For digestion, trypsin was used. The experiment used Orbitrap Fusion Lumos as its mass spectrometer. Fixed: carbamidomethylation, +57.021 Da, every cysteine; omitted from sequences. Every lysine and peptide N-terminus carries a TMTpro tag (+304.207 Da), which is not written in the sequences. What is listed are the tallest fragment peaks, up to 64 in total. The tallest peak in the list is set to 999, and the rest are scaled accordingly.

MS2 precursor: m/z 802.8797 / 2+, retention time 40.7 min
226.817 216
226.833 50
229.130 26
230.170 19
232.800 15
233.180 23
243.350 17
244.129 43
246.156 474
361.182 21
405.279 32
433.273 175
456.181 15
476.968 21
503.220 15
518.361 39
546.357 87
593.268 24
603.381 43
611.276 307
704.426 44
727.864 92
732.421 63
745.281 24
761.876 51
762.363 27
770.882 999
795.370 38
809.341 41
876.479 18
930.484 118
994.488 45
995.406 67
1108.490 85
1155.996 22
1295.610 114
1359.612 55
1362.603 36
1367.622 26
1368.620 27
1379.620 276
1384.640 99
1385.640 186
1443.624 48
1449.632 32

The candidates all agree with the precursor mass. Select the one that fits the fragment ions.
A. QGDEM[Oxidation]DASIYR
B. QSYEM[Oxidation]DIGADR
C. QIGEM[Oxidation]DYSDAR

C - QIGEM[Oxidation]DYSDAR. b and y ions that find a matching peak: 1 for A, 2 for B and 9 for C.

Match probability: 0.99
Fragment annotation:
ion	m/z
y2-NH3	229.130
y2	246.156
y3	361.182
a1	405.279
b1	433.273
a2	518.361
b2	546.357
y5-H2O	593.268
b3	603.381
y5	611.276
a4	704.426
b4	732.421
parent-CH4SO 2+	770.882
y7-CH4SO	809.341
b6-CH4SO	930.484
b6	994.488
y9-CH4SO	995.406
y10-CH4SO	1108.490
b9-CH4SO	1295.610
b9	1359.612